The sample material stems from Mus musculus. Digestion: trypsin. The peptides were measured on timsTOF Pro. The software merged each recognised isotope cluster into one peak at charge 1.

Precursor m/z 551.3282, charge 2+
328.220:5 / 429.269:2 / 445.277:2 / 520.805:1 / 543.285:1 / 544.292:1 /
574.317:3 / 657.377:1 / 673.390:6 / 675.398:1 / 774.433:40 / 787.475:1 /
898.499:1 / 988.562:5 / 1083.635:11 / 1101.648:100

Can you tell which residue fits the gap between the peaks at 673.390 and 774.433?
Delta = 101.043; match: threonine (T) (residue mass 101.048).

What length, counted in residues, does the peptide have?
It has 9 residues.

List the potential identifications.
IK(+86.04)TVELQGK
Certainty: fairly confident, 90%
Other candidates: none

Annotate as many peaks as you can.
b2 328.22, b3 429.27, y4 445.28, int. K(+86.04)TVE 544.29, y5 574.32, b5 657.38, y6 673.39, y7 774.43, y8 988.56, precursor 1101.65

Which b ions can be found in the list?
b2, b3 and b5.

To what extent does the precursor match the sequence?
A theoretical m/z of 551.3293 puts the error at -2.1 ppm.

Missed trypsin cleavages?
There are none.

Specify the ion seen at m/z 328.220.
The signal at m/z 328.220 corresponds to b2, namely the first 2 residues (IK), charge 1+.